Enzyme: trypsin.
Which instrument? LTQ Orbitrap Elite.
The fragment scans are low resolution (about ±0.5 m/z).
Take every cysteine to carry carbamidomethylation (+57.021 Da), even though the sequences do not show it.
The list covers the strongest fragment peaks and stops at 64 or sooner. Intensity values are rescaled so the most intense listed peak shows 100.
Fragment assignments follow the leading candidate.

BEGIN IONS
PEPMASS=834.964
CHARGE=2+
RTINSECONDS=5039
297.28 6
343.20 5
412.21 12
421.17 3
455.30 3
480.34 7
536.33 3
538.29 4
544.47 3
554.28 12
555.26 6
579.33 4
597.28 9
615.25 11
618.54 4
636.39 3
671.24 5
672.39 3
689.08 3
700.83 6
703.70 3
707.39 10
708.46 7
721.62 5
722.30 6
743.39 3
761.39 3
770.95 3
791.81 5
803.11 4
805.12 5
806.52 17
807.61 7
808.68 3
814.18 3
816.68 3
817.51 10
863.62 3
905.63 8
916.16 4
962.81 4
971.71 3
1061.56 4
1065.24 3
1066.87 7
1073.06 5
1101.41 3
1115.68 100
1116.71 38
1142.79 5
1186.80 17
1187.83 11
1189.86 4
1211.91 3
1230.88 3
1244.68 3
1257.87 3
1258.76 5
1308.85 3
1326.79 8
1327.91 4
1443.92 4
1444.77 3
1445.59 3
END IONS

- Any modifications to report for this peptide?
  The answer is no.

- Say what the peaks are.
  {"y10": 1115.68, "y10 isotope": 1116.71, "y11": 1186.80, "y7": 806.52, "b6": 554.28, "b4": 412.21, "y11 isotope": 1187.83, "y6": 707.39, "b13": 1326.79, "y8": 905.63, "y4": 480.34, "y7 isotope": 807.61, "b3": 297.28, "b6 isotope": 555.26, "y3": 343.20, "b12": 1189.86, "y14": 1443.92, "y5": 579.33, "b13 isotope": 1327.91, "y14 isotope": 1444.77, "a5": 455.30, "b9": 863.62, "b6-H2O": 536.33, "y12": 1257.87, "b13-H2O": 1308.85}

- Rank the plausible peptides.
  PQADAAPLVVQVHPAR
Posterior probability: 0.99

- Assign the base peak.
  m/z 1115.68 is identified as y10, representing the last 10 residues (PLVVQVHPAR), charge 1+.

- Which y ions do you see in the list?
  y3, y4, y5, y6, y7, y8, y10, y11, y12 and y14.